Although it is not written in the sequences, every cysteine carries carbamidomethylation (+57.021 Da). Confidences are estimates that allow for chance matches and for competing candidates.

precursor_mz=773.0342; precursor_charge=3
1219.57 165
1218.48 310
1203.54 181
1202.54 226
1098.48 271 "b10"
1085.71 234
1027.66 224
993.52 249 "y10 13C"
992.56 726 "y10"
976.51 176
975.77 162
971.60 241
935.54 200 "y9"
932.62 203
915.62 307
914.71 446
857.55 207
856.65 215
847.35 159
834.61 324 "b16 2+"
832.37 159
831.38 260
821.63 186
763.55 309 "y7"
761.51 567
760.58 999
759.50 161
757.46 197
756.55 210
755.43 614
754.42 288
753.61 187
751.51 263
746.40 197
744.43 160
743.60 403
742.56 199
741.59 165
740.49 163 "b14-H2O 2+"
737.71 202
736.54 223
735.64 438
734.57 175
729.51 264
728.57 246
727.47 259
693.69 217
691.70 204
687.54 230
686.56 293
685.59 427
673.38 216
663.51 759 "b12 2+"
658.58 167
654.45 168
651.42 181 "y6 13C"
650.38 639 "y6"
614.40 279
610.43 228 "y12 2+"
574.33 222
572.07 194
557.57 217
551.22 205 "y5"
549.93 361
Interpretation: NDGTNNFYTANLGN[Deamidated]GIVAIGYK (prob. 80%)

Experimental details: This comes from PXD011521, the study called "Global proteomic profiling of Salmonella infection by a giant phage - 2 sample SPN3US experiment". Digestion: trypsin. Instrument used: LTQ Orbitrap Velos. Fragment masses are of low resolution, good to about 0.5 m/z.